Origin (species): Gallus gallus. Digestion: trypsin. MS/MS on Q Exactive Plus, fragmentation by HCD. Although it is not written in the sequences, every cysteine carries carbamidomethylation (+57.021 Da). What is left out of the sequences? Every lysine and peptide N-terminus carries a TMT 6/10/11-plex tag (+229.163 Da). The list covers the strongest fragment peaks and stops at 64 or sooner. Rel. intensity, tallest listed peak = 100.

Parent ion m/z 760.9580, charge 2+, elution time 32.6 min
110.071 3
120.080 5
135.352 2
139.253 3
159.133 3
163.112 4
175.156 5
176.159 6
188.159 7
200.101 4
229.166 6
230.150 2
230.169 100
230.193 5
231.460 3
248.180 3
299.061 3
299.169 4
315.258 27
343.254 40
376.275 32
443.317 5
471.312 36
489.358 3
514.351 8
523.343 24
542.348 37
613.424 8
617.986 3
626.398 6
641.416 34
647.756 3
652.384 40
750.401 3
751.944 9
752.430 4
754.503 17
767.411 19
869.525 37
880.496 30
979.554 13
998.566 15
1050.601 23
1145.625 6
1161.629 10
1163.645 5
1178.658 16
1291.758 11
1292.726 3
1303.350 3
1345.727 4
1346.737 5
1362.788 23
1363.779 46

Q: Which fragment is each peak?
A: y1 +K 376.275, y2 +F 523.343, y3 +E 652.384, y4 +D 767.411, y5 +L 880.496, y6 +V 979.554, y7 +A 1050.601, y8 +Q 1178.658, b1 +L 343.254, b2 +Q 471.312, b3 +A 542.348, b4 +V 641.416, b5 +L 754.503, b6 +D 869.525, b7 +E 998.566, y8-NH3 1161.629, a1 315.258, a2 443.317, a3 514.351, a4 613.424, parent-H2O++ 751.944, int QA 200.101, int QAV 299.169, imm F 120.080, tag ion 230.169

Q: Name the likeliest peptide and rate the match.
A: LQAVLDEFK
Assignment confidence: 0.99